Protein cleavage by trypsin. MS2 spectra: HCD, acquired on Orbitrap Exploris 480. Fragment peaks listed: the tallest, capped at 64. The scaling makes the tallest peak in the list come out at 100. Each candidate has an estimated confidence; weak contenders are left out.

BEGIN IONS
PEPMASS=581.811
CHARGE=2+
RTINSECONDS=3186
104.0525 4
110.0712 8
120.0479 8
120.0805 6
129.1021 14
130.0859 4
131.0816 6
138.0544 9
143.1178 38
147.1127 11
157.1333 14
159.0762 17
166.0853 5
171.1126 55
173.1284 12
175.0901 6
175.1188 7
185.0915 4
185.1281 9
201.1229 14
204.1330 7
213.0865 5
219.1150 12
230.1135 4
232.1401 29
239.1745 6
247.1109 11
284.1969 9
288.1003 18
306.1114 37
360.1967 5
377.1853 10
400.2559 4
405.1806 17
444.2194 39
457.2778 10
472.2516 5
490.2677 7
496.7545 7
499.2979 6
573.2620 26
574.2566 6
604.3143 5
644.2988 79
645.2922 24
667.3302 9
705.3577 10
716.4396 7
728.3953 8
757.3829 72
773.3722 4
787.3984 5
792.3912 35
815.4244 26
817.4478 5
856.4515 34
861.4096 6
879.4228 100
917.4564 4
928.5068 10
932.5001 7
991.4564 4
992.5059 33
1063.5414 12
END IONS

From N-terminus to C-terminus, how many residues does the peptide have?
12 residues in total.

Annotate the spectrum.
104.0525 Imm-M, 129.1021 y1-H2O, 130.0859 y1-NH3, 143.1178 a2, 147.1127 y1, 171.1126 b2, 284.1969 b3, 400.2559 y4, 457.2778 y5, 496.7545 y10^2, 604.3143 y6, 705.3577 y7, 728.3953 y8-CH4SO, 792.3912 y8, 815.4244 y9-CH4SO, 861.4096 y9-H2O, 879.4228 y9, 928.5068 y10-CH4SO, 992.5059 y10, 1063.5414 y11

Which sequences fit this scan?
VAISSTM[Oxidation]GPGVK
Reliability: 99%
Other possibilities: none
Probably co-isolated: GTM[Oxidation]VLAEPDGR [z=2] - 159.0762 b2, 175.1188 y1, 232.1401 y2, 306.1114 b3, 405.1806 b4, 444.2194 y4, 573.2620 y5, 644.2988 y6, 757.3829 y7, 856.4515 y8